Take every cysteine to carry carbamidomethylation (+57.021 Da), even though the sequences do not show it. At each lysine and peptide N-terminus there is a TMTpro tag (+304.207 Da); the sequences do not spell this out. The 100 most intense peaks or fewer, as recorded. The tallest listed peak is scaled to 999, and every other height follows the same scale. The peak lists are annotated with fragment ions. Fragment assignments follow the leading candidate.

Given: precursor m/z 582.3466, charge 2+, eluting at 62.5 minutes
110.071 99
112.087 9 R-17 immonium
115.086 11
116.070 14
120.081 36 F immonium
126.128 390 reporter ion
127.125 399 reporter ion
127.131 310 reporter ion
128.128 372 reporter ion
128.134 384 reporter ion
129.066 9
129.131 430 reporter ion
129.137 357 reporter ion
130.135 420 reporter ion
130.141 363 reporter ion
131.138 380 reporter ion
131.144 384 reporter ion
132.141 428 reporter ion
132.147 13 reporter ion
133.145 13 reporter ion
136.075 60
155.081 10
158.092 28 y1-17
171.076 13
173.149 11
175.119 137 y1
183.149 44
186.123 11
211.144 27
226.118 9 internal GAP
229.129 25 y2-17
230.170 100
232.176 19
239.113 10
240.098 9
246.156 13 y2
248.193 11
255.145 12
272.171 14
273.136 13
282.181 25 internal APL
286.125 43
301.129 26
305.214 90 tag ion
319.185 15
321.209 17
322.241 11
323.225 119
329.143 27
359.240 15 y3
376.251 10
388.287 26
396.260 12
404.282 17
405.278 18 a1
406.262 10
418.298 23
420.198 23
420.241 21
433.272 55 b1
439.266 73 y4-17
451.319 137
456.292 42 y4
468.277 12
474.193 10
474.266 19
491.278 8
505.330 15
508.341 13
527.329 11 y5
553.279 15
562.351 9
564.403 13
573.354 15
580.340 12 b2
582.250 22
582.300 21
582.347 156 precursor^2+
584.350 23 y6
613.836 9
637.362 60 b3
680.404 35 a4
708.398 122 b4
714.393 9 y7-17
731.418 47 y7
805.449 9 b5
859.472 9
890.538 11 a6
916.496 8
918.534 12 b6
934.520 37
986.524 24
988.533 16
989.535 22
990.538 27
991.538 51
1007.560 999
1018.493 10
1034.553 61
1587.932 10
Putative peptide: QFGAPLAR [99%]
Modified residues: only the fixed ones; Formula: C47[13C]7H87N13[15N]2O13; Error: +0.3 ppm; Bond coverage: 7 of 7; Measured neutral mass: 1162.679 Da; Order not fixed by the main ion series: none

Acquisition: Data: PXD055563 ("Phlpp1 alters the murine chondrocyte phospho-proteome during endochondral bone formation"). In terms of species, the sample is from Mus musculus. The sample: material: chondrocytes; extract: total protein (unenriched); fraction: 09. Digestion was done with trypsin. Analysis was carried out on Orbitrap Fusion Lumos.